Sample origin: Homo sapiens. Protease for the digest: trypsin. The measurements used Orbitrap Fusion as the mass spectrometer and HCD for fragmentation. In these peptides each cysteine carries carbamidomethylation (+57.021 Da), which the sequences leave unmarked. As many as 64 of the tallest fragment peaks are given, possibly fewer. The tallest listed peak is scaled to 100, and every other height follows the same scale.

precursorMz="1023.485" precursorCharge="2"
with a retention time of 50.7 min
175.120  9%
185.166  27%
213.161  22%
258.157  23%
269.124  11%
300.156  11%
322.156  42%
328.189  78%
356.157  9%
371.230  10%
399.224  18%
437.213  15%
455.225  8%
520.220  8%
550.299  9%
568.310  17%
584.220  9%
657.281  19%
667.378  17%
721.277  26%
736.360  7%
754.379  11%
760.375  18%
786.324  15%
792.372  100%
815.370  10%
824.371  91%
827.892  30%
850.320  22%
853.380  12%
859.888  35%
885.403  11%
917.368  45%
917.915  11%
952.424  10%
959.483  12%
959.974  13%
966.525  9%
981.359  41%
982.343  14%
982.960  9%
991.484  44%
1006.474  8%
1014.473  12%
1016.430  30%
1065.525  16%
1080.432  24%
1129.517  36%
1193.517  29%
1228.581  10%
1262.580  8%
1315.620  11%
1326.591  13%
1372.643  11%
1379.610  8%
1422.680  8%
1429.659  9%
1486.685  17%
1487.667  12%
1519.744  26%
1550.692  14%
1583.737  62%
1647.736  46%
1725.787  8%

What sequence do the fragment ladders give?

From precursor m/z 1023.485 and charge 2+, the neutral mass comes to 2044.955 Da.

The y ladder begins at 19.018 (water plus a proton) and is read from the C-terminus:
y1 175.120: +156.102 = R
y2 322.156: +147.036 = M(+15.99)
y4 584.220: +262.064 = a gap that could be D + M(+15.99), or M + M
y5 721.277: +137.057 = H
y6 850.320: +129.043 = E
y7 981.359: +131.039 = M
y8 1080.432: +99.073 = V
y9 1193.517: +113.085 = L/I
y? 1379.610: +186.093 = a gap that could be W, or S + V
y? 1550.692: +171.082 = a gap that could be G + N
y? 1647.736: +97.044 = P
From the end of the y ladder to the whole peptide (MH+): 398.23 = a stretch that the mass alone does not identify

b series, read from the N-terminus, beginning at a proton (1.007):
b2 213.161: +212.154 = a gap that could be L/I + V
b3 328.189: +115.028 = D
b4 399.224: +71.035 = A
b? 754.379: +355.155 = a stretch that the mass alone does not identify
b? 966.525: +212.146 = a gap that could be L/I + V

b 754.379 plus y 1379.610 differs from the neutral mass plus two protons by 87.02 = S
b 754.379 plus y 1193.517 differs from the neutral mass plus two protons by 99.07 = V

Result: {212.154}DAP{171.082}SVLVMEH{262.064}M[+15.9949]R, incomplete where a mass is shown. Any L could be I.

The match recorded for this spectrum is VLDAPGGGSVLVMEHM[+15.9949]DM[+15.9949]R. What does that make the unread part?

VL weighs 212.152, for the gap of 212.154.
GGG weighs 171.064, for the gap of 171.082.
M[+15.9949]D weighs 262.062, for the gap of 262.064.
Whole peptide: calculated 2044.938 Da, measured 2044.955.

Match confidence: 0.99
Annotation:
ion	m/z
y1	175.120
a2	185.166
b2	213.161
y2-CH4SO	258.157
internal PGGG	269.124
internal LDA	300.156
y2	322.156
b3	328.189
internal PGGGS	356.157
a4	371.230
b4	399.224
internal PGGGSV	455.225
y4-CH4SO	520.220
y4	584.220
y5-CH4SO	657.281
y5	721.277
b9-H2O	736.360
b9	754.379
y6-CH4SO	786.324
y15-CH4SO^2+	792.372
y15-H2O^2+	815.370
y15^2+	824.371
y16-CH4SO^2+	827.892
y6	850.320
y16^2+	859.888
y7-CH4SO	917.368
b11	966.525
y7	981.359
precursor-CH4SO^2+	991.484
precursor-H2O^2+	1014.473
y8-CH4SO	1016.430
y8	1080.432
y9-CH4SO	1129.517
y9	1193.517
y10-CH4SO	1228.581
y11-CH4SO	1315.620
y12-CH4SO	1372.643
y11	1379.610
y13-CH4SO	1429.659
y14-CH4SO	1486.685
y14	1550.692
y15-CH4SO	1583.737
y15	1647.736